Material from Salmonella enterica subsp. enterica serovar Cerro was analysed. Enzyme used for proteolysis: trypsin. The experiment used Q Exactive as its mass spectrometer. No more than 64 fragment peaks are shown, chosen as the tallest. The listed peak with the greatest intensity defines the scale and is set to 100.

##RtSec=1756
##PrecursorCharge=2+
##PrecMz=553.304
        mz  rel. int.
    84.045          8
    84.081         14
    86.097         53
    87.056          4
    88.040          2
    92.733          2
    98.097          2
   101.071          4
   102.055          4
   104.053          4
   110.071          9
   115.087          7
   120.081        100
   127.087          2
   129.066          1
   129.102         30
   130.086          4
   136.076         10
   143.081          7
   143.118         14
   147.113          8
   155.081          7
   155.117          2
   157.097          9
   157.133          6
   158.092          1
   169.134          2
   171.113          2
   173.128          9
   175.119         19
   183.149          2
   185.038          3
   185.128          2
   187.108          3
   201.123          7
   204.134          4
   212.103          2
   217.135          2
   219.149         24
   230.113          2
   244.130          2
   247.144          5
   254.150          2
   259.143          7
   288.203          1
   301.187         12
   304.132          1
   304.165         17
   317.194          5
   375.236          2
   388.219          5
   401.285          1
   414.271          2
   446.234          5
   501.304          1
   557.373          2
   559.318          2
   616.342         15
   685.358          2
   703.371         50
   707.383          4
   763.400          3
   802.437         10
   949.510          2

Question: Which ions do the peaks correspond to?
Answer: 175.119 y1 | 317.194 y3 | 446.234 y4 | 559.318 y5 | 616.342 y6 | 703.371 y7 | 802.437 y8 | 949.510 y9 | 157.097 b2 | 304.165 b3 | 158.092 y1-NH3 | 685.358 y7-H2O | 129.102 a2 | 115.087 internal AA-CO | 143.081 internal AA | 143.118 internal GL-CO | 171.113 internal GL | 187.108 internal VS | 219.149 internal VF-CO | 244.130 internal VSG | 247.144 internal VF | 84.045 E-H2O immonium | 86.097 L/I immonium | 102.055 E immonium | 120.081 F immonium

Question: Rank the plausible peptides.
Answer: GVFVSGLEAAR (99%)

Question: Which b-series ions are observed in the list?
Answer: b2 and b3.

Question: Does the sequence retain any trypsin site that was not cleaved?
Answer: No site was missed.

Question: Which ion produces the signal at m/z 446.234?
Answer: That's y4 at m/z 446.234, in other words the last 4 residues (EAAR), charge 1+.

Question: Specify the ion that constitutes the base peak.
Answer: You are looking at F immonium at m/z 120.081, which corresponds to the immonium ion of phenylalanine.